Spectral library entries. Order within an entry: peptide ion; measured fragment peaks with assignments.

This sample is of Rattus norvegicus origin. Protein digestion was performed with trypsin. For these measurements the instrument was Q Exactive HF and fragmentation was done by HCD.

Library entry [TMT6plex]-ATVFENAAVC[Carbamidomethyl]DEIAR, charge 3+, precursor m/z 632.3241
101.072 9
102.055 15 imm. E
110.072 10
120.081 33 imm. F
133.043 5 imm. C(cam)
136.076 10
141.102 7
157.134 5
158.092 5 y1-NH3+
169.097 18
175.119 10 y1+
187.108 6
212.104 6
226.082 6
230.114 7
230.171 30 intact tag
242.151 6
244.094 5
246.157 5 y2+
248.181 7
277.119 5
304.273 5
304.313 8
329.229 13
334.184 16
337.191 7
343.190 14
359.244 6 y3+
376.276 81
386.723 5
402.260 4 b2+
405.106 6
407.219 11
416.227 12
421.236 20
430.239 7
447.312 5
465.760 17
481.763 9
483.774 6
488.279 9 y4+
489.361 25
501.332 31 b3+
502.326 7
515.775 5
521.295 6
539.340 38
545.857 6
546.358 44
555.366 5
560.288 26
560.397 16
599.813 5
600.299 22
600.411 19
600.811 8
600.902 5
602.338 17
603.311 14 y5+
608.326 6
645.378 8
648.394 25 b4+
650.370 7
656.456 5
657.451 100
668.381 20
673.374 51
675.393 4
685.370 7
703.382 7
721.411 9
763.344 37 y6+
768.479 15
772.440 21
777.439 25 b5+
783.409 17
784.401 5
785.509 6
820.385 5
822.413 6
831.443 47
840.433 59
841.458 62
859.475 23
862.410 26 y7+
868.479 10
886.519 7
891.489 11 b6+
892.480 5
915.509 6
930.517 15
933.442 22 y8+
939.496 20
940.515 16
958.543 12
962.519 6 b7+
1001.546 28
1004.488 5 y9+
1033.540 5 b8+
1114.621 8 b9-H2O+
Conf.: 99%

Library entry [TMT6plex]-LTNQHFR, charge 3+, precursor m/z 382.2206
101.071 1 imm. Q
102.055 2
103.055 1
110.072 33 imm. H
112.087 2 imm. R-NH3
120.081 100 imm. F
120.089 2
158.092 2 y1-NH3+
173.149 1
175.119 7 y1+
175.156 1
217.708 1
217.727 2
217.746 3
217.766 2
218.153 1
218.281 4
218.314 2
225.635 3
229.166 2
230.171 17 intact tag
234.141 2
234.642 27
244.159 1
247.197 1
248.182 1
248.640 12
249.122 7
277.116 3
304.304 1
308.177 3
317.694 1
322.187 6 y2+
331.216 6
332.172 1
343.256 4 b1+
358.210 3
359.213 34
375.274 3
376.221 2 precursor-H2O+++
376.276 38
377.233 3
386.694 2
388.230 1
410.998 1
426.293 1 b2-H2O+
444.304 2 b2+
459.246 3 y3+
467.277 1
468.277 13
476.308 1
478.261 1
487.309 10
491.282 1
495.268 4
496.189 2
496.272 60
496.334 1
504.315 3
505.234 2
505.319 43
558.348 2 b3+
570.282 1 y4-NH3+
606.332 2
607.335 4
615.343 1
643.341 2
652.388 14
658.415 1
686.398 1 b4+
772.383 1
Conf.: 98%

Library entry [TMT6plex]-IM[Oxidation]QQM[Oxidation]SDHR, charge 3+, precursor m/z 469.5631
100.088 2
101.072 3 imm. Q
110.072 5 imm. H
112.088 3 imm. R-NH3
115.087 1
116.071 1
136.076 2
156.593 1 y2++
158.093 3 y1-NH3+
175.119 17 y1+
216.122 1
230.171 5 intact tag
241.130 1
245.649 1
248.181 3
248.617 1 y4-H2O++
258.156 4
277.679 2
309.678 3
312.179 10 y2+
315.259 2 a1+
322.156 1
343.255 4 b1+
344.213 1
357.225 1
388.240 1
415.546 1
421.223 2
423.743 1
426.293 2 b2-CH4SO+
428.743 2
436.883 1
437.254 100
438.745 1
460.244 2
460.744 2
461.740 2
463.908 1
487.312 2
490.292 6 b2+
514.237 4 y4+
517.282 3
554.354 1 b3-CH4SO+
588.358 4
597.275 3 y5-CH4SO+
616.352 7
618.350 2 b3+
661.275 2 y5+
699.388 2
715.377 1
716.377 3
718.388 2
746.405 1 b4+
763.375 2
764.329 2
780.371 2
781.382 2
782.369 2
Conf.: 99%

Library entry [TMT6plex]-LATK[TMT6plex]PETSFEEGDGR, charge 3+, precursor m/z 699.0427
102.055 3 imm. E
103.608 3
110.072 25
112.087 4 imm. R-NH3
120.081 3 imm. F
136.076 4
158.093 6 y1-NH3+
175.119 14 y1+
176.160 2
215.114 3 y2-NH3+
216.641 3
216.659 4
216.677 4
216.696 3
230.171 35 intact tag
232.141 87 y2+
248.181 7
304.305 5
315.261 4 a1+
343.254 8 b1+
345.199 4
349.245 2
359.205 6
376.276 6
404.189 9 y4+
414.292 6 b2+
422.806 3
423.206 4
436.803 21 b4++
458.283 3
533.237 7 y5+
541.777 2
549.851 11 b6++
550.273 2
550.777 5
571.365 11
588.391 3
592.332 3
593.315 2
600.374 5 b7++
633.380 3
634.887 2 b8-H2O++
643.891 6 b8++
658.367 2
659.389 3
662.269 2 y6+
666.370 5
666.860 100
671.436 10
676.324 2
676.820 4
677.421 3
678.048 7
678.393 5
684.365 8
689.854 5
692.356 4
693.032 12 precursor-H2O+++
694.048 4
694.359 8
695.371 4
703.431 3
705.409 4
710.889 3
715.479 3
717.431 6 b9++
761.406 3
762.426 4
767.948 4
781.950 11 b10++
791.389 3
793.428 6
841.412 5 y13++
846.465 11 b11++
875.465 9
876.937 8 y14++
922.467 7
923.479 11 b13-H2O++
931.986 4
932.493 61 b13++
933.977 8
947.499 2
957.486 2
960.488 3
960.996 5 b14++
962.496 12
968.549 3
969.003 16
969.497 34
974.513 7
975.528 3
993.527 6
994.518 10
997.418 6 y9+
1007.452 3
1099.544 3
1176.577 3
1178.606 2
1223.524 12 y11+
1708.833 2
Conf.: 99%